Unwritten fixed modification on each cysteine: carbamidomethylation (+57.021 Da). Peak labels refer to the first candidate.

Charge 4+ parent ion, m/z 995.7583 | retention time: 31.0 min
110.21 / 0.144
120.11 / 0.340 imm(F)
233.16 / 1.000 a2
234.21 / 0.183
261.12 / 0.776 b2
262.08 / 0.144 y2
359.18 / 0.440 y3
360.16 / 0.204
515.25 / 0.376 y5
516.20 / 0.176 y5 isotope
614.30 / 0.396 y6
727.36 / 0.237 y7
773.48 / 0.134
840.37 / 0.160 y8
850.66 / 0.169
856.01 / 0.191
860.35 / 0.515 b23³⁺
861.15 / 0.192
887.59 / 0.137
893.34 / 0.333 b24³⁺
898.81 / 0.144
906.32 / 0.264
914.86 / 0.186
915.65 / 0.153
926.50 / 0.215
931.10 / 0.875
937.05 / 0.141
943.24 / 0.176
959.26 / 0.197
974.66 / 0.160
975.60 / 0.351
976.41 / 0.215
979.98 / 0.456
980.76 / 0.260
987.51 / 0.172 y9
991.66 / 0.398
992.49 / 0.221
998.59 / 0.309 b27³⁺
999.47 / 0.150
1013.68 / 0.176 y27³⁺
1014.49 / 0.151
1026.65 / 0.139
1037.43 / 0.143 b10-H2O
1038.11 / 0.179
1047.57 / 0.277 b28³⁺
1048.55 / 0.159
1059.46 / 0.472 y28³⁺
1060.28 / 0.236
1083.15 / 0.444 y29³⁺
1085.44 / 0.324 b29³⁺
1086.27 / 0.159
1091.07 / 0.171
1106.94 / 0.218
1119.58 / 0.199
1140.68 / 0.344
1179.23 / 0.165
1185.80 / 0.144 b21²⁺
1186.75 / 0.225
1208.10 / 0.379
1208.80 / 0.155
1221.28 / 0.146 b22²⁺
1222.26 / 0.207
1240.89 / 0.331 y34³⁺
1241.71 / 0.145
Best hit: FIVSDTAAHIVNTWRPSTQNMAHVMNAM(+15.99)LIVGVPSR, probability 80%; or FIVSDTAAHIVNTWRPSTQNMAHVM(+15.99)NAMLIVGVPSR, probability 15%
Protein match: Protein asunder (Asun, Q9VEX5)
Residues: 87-122
Taxon: Drosophila melanogaster

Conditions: Species in the dataset: Drosophila melanogaster and Homo sapiens. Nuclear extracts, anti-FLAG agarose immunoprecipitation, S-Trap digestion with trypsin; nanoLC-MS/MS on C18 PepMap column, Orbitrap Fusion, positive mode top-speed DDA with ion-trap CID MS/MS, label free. Sample details: strain: S2. Cleavage enzyme: trypsin. The instrument was Orbitrap Fusion. The fragment scans are low resolution (about ±0.5 m/z).